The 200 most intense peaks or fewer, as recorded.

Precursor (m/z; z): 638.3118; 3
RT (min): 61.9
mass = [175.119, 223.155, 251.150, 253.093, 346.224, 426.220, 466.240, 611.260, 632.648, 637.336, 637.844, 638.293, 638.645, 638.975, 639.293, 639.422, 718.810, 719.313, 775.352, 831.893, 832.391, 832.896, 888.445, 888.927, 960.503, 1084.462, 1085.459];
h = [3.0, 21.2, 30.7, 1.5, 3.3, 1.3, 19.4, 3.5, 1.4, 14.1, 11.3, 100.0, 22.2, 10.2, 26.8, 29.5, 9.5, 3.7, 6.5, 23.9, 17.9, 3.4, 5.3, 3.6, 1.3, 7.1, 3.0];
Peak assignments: [(175.119, "y1"), (426.220, "y3"), (1084.462, "y9"), (611.260, "y10(2+)"), (718.810, "y13(2+)"), (775.352, "y14(2+)"), (831.893, "y15(2+)"), (251.150, "b2"), (346.224, "b3-18"), (223.155, "a2"), (719.313, "y13(2+) iso1"), (832.391, "y15(2+) iso1"), (832.896, "y15(2+) iso2"), (1085.459, "y9 iso1")]
Proposed peptide: HLLITGGHGDEDEIHNR
Estimated confidence: 0.99
Chemical formula: C80H125N27O28; Calculated monoisotopic mass: 1911.9187 Da; Share of listed intensity explained: 36%; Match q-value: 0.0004; From protein: hydroxymethylpyrimidine kinase (thiD, Q88DP2); Organism: Pseudomonas putida; Residues the ladder does not order: H1-L2, T5-G7, G9-I14, H15-N16

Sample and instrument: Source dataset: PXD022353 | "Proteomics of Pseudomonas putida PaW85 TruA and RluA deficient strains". Taxon: Pseudomonas putida KT2440. Conditions of this sample: strain: PaW85 (KT2440 isogenic); material: whole cells; genotype: wild type; medium: M9 glucose + casamino acids; time: mid-log phase. Proteolysis: trypsin. The spectra were recorded on LTQ Orbitrap XL.